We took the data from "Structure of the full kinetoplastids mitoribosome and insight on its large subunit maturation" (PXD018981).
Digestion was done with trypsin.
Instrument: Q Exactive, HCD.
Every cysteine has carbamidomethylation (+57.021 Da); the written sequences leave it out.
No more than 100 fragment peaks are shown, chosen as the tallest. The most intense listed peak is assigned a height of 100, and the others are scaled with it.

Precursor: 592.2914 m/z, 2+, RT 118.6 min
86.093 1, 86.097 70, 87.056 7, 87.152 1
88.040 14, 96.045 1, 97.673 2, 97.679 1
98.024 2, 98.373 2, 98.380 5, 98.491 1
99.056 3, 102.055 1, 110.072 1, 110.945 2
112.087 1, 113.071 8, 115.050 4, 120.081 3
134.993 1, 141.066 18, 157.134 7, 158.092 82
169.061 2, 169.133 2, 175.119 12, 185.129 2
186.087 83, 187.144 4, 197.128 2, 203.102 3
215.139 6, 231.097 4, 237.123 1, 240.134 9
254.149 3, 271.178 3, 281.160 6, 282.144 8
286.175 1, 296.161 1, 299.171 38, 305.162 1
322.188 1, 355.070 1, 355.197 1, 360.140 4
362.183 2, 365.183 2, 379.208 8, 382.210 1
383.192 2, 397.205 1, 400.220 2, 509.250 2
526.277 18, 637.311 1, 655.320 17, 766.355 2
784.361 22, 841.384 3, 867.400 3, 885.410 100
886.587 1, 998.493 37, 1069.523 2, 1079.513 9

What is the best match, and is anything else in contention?
NAITEEFGFR, 0.99

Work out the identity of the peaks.
86.097 (imm(L/I)), 87.056 (a1), 102.055 (imm(E)), 112.087 (imm(R-NH3)), 120.081 (imm(F)), 157.134 (int AI-CO), 158.092 (a2), 169.061 (b2-NH3), 175.119 (y1), 185.129 (int AI), 186.087 (b2), 187.144 (int IT-CO), 197.128 (int IT-H2O), 203.102 (int TE-CO), 215.139 (int IT), 231.097 (int TE), 271.178 (a3), 281.160 (b3-H2O), 282.144 (b3-NH3), 286.175 (int AIT), 299.171 (b3), 305.162 (y2-NH3), 322.188 (y2), 360.140 (int TEE), 362.183 (y3-NH3), 379.208 (y3), 382.210 (b4-H2O), 383.192 (b4-NH3), 400.220 (b4), 509.250 (y4-NH3), 526.277 (y4), 637.311 (y5-H2O), 655.320 (y5), 766.355 (y6-H2O), 784.361 (y6), 867.400 (y7-H2O), 885.410 (y7), 998.493 (y8), 1069.523 (y9)

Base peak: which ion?
m/z: 885.410 | Ion: y7 | Description: the last 7 residues (TEEFGFR), charge 1+

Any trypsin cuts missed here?
It has none.

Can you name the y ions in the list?
y1, y2, y3, y4, y5, y6, y7, y8 and y9.